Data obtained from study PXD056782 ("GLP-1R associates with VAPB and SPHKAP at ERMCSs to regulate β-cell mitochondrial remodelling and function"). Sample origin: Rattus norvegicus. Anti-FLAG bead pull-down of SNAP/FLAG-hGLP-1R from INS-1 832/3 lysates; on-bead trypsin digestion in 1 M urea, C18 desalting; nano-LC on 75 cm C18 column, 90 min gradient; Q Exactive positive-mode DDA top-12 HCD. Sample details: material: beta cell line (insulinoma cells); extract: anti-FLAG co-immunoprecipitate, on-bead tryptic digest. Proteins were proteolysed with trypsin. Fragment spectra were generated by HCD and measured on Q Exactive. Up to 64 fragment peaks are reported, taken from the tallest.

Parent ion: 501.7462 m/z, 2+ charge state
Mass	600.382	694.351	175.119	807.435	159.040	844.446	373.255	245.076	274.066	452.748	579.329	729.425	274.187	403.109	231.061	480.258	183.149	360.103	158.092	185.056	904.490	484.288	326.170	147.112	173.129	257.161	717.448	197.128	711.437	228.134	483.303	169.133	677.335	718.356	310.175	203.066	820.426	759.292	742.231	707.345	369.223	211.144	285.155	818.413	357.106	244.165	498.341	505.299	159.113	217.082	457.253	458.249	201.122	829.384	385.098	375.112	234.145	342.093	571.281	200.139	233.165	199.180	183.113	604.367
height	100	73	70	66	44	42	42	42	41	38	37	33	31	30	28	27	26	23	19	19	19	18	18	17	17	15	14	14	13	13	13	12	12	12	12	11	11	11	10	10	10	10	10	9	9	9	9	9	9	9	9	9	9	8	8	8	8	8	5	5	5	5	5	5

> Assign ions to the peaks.
- y1 +R, 175.119
- y2 +V, 274.187
- y3 +V, 373.255
- y5 +VQ, 600.382
- y6 +E, 729.425
- y7 +D, 844.446
- b1 +[Carbamyl]-D, 159.040
- b2 +D, 274.066
- b3 +E, 403.109
- y1-NH3, 158.092
- y2-NH3, 257.161
- y4-H2O, 483.303
- y4-NH3, 484.288
- b3-H2O, 385.098
- a3, 375.112

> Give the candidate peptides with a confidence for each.
1. [Carbamyl]-DDEVQVVR 0.90

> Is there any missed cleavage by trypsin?
Missed sites: 0.

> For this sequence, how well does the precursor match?
The calculated m/z is 501.7462, so the error is +0.1 ppm.